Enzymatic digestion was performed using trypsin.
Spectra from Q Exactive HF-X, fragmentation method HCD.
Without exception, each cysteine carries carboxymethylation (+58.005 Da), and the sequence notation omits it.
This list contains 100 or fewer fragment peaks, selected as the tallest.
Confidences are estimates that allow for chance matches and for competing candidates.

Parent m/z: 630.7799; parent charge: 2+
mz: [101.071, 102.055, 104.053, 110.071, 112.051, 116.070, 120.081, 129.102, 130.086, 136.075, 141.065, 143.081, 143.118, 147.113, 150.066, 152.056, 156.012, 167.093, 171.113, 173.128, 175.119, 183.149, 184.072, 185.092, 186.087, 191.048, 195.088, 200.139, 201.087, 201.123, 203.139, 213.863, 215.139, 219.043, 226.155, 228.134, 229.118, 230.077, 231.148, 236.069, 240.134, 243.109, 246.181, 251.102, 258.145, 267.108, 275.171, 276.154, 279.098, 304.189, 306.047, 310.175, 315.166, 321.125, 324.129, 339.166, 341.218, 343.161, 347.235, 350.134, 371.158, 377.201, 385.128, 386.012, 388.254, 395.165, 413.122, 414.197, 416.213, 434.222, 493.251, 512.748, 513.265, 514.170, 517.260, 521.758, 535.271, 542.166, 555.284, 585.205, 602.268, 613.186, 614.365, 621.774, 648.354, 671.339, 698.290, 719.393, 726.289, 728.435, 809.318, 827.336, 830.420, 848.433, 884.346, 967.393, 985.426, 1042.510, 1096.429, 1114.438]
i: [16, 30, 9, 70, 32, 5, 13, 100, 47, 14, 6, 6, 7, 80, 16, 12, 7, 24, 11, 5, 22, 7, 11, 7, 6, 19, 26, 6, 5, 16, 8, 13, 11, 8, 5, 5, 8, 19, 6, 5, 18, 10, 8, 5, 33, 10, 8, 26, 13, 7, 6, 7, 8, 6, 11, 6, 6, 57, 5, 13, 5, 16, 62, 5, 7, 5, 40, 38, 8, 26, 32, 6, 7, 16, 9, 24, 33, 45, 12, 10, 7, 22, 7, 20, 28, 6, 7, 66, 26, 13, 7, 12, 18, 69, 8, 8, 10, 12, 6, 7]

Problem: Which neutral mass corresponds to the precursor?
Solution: 1259.545 Da, from (m/z − 1.00728) × 2.

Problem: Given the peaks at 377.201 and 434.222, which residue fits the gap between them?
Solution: A residue mass of 57.021, that of glycine (G), matches the observed gap of 57.021.

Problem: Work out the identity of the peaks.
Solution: y1 +K = 147.113, y2 +E = 276.154, y3 +T = 377.201, y4 +G = 434.222, y5 +T = 535.271, y6 +L = 648.354, y7 +A = 719.393, y8 +E = 848.433, y9(2+) +H = 493.251, y10 +G = 1042.510, y10(2+) = 521.758, y11(2+) +C = 602.268, b2 +GC = 219.043, b4 +GH = 413.122, b5 +E = 542.166, b7 +AL = 726.289, b8 +T = 827.336, b9 +G = 884.346, b11 +TE = 1114.438, y1-H2O = 129.102, y1-NH3 = 130.086, y2-H2O = 258.145, y4-H2O = 416.213, y5-H2O = 517.260, y8-H2O = 830.420, y10-H2O(2+) = 512.748, b8-H2O = 809.318, b10-H2O = 967.393, b11-H2O = 1096.429, a2 = 191.048, a4 = 385.128, a5 = 514.170, a7 = 698.290, precursor-H2O(2+) = 621.774, GH-CO internal = 167.093, GH internal = 195.088, EA internal = 201.087, LT internal = 215.139, HE internal = 267.108, GHE internal = 324.129, GHEA internal = 395.165, imm. E = 102.055, imm. H = 110.071

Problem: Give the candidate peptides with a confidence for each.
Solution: GCGHEALTGTEK
Est. probability: 99%
Also possible: none close

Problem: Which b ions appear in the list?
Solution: b2, b4, b5, b7, b8, b9 and b11.

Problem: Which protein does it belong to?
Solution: Myelin proteolipid protein (Plp1, P60202, Mus musculus), residues 34 to 45 (not unique: other genes encoding it, 1).